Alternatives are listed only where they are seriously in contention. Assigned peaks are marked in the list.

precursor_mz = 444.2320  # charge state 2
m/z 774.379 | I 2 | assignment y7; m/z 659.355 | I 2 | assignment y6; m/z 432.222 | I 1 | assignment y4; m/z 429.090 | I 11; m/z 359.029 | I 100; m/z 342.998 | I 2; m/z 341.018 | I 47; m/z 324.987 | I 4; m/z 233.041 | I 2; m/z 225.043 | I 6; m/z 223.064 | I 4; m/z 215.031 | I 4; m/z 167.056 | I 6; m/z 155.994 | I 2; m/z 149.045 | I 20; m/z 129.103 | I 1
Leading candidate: LDNLDAAR
ID confidence: strong, 90%
PTMs: none; Calculated mass: 886.4508 Da; Error: -1.6 ppm; Share of listed intensity explained: 2%; Cleavages seen: 3 of 7; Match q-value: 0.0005

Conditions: Enzyme: trypsin. Recorded with HCD fragmentation (instrument: LTQ Orbitrap Elite).